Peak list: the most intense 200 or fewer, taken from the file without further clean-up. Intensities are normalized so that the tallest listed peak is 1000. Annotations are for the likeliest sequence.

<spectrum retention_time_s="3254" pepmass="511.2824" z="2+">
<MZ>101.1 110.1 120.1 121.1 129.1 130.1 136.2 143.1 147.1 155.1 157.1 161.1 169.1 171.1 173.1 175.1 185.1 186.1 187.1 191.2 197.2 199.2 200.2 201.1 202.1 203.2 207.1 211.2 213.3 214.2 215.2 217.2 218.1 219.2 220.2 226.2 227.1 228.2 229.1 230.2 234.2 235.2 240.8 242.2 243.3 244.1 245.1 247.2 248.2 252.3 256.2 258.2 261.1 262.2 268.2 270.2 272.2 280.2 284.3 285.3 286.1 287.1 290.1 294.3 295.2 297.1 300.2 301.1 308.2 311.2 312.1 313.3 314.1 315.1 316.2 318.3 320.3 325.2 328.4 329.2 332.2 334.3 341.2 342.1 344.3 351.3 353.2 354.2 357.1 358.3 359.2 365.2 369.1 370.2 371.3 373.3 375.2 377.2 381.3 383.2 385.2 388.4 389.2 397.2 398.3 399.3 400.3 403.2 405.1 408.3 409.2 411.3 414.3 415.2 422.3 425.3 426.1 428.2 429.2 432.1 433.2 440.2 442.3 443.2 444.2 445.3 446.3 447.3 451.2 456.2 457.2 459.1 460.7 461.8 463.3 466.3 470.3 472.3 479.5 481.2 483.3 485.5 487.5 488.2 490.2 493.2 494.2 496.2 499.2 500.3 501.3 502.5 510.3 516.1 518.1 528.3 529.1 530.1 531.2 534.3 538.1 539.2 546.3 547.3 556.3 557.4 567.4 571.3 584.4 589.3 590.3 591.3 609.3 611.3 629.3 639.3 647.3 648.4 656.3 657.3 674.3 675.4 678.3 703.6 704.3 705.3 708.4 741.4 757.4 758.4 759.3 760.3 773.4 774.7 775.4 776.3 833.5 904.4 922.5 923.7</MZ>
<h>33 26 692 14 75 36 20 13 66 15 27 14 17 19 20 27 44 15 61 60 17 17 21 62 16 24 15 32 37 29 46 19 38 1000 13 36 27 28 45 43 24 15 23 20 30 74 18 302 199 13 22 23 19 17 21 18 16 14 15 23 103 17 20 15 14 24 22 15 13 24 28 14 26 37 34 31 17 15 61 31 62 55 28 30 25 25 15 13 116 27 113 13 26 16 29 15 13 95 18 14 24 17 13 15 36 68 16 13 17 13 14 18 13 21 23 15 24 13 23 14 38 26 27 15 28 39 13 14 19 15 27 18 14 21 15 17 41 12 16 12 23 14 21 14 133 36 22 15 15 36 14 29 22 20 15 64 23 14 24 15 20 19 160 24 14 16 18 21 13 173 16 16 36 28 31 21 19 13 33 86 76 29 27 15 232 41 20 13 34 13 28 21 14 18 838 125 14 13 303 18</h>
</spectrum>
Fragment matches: [(120.1, "Imm-F"), (147.1, "y1"), (219.2, "a2"), (229.1, "b2-H2O"), (247.2, "b2"), (248.2, "y2"), (286.1, "y5-H2O++"), (290.1, "a3"), (300.2, "b3-H2O"), (359.2, "y3-H2O"), (377.2, "y3"), (433.2, "b4"), (490.2, "y4"), (589.3, "y5"), (590.3, "y5 M+1"), (704.3, "y6"), (705.3, "y6 M+1"), (775.4, "y7"), (776.3, "y7 M+1"), (922.5, "y8")]
Candidate: VFADVLETK
Certainty: 0.99
Elemental formula: C47H76N10O15
Calculated monoisotopic mass: 1020.5492 Da
Mass error: +1.1 ppm
Matched intensity: 50%
Protein's organism: Salmonella phage
Stretches of unproven order: none

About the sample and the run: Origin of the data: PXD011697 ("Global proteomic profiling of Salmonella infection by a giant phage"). Biological source: Salmonella phage SPN3US. Sample details: material: cells; medium: M9CA medium with glucose. Enzyme used for proteolysis: trypsin. Mass spectrometer: Orbitrap Fusion Lumos. Low-resolution MS/MS; allow 0.5 m/z on fragment masses.